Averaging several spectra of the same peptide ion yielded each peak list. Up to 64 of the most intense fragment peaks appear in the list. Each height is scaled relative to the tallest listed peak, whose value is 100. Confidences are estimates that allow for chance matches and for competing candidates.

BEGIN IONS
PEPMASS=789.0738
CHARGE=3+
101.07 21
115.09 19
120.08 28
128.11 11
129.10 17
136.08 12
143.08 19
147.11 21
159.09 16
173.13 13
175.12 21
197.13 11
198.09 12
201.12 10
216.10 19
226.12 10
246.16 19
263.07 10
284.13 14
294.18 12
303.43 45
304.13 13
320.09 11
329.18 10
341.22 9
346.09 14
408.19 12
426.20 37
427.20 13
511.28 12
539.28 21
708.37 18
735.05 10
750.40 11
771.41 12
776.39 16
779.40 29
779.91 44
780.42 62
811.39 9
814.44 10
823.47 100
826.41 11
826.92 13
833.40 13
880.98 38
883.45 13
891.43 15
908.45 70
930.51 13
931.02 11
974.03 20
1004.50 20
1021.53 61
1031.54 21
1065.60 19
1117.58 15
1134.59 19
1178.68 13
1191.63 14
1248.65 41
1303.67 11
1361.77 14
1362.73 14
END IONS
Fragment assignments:
- 147.11: y1 +K
- 294.18: y2 +F
- 1065.60: y9
- 1178.68: y10 +I
- 823.47: y14++
- 880.98: y15++ +D
- 930.51: y16++ +V
- 974.03: y17++ +S
- 1031.54: y18++ +D
- 304.13: b3 +VGM(ox)
- 814.44: y14-H2O++
- 129.10: a2
- 320.09: GM(ox)D internal
- 101.07: imm Q
- 120.08: imm F
- 931.02: y16++ isotope
Possible identities:
- VGM(ox)DSVDPQELITTLRQTAFK	0.99
PTMs: oxidation on M3
Calculated mass: 2364.1995 Da
Bond coverage: 9 of 20
Order not shown by the fragments: V1-M3, P8-L11, T13-A19

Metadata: The sample analysed here came from Escherichia coli. The spectra were recorded with HCD fragmentation.